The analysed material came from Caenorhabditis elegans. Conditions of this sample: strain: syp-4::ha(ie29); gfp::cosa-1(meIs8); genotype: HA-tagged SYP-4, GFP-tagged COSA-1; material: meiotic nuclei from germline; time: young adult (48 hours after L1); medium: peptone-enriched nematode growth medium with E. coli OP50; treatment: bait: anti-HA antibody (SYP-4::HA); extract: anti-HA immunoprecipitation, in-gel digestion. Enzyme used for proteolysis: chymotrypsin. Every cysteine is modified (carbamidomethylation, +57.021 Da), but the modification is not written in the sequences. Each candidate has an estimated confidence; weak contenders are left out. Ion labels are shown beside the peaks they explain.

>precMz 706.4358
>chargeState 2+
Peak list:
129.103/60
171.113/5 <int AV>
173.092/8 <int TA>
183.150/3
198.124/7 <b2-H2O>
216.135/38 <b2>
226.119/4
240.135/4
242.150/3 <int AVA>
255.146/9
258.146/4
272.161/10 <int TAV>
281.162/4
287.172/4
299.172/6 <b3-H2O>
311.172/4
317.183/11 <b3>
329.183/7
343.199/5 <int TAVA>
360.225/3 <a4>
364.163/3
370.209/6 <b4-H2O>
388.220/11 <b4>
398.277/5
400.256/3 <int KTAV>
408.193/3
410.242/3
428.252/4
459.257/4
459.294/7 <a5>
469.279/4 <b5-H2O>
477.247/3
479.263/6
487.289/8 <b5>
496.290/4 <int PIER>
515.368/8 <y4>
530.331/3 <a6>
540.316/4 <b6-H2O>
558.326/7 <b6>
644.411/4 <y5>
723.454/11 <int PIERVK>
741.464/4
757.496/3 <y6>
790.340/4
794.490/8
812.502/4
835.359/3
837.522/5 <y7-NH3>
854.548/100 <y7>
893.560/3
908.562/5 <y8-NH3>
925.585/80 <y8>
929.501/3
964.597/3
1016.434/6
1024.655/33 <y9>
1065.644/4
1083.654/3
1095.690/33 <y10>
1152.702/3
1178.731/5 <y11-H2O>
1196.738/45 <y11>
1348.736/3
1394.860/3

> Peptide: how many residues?
The peptide has 13 residues.

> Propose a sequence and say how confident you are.
SKTAVAPIERVKL (prob. 99%)